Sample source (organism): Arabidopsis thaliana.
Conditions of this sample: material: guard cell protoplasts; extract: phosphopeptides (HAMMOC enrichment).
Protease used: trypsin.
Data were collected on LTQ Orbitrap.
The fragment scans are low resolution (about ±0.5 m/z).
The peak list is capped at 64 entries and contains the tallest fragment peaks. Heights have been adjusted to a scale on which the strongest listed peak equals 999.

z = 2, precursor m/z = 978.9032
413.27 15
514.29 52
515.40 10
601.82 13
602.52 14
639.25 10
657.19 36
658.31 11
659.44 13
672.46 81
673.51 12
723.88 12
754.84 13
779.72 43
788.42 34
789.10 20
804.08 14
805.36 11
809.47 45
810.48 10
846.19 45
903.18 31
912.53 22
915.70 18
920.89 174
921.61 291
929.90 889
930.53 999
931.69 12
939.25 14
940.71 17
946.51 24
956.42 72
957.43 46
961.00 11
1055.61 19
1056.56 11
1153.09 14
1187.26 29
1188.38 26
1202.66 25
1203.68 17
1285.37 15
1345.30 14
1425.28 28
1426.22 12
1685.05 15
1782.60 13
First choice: [+42.0106]-GS[+79.9663]DEEDFVFHGTPIER
Reliability: 99%
Molecular formula: C82H118N21O33P | Monoisotopic mass: 1955.7939 Da | Mass error: -1.0 ppm | Explained intensity: 42% | Observed mass: 1955.792 Da | Order not shown by the fragments: G1-S2, E4-D6, F7-V8, G11-T12, P13-R16
What each peak is: 929.90 p-98^2+ | 672.46 y6 | 956.42 y8 | 514.29 y4 | 957.43 y8 isotope | 809.47 y7 | 846.19 y14^2+ | 657.19 b6-98 | 788.42 y13^2+ | 903.18 b8-98 | 1202.66 y10 | 1203.68 y10 isotope | 413.27 b4-98 | 658.31 b6-98 isotope | 515.40 y4 isotope | 810.48 y7 isotope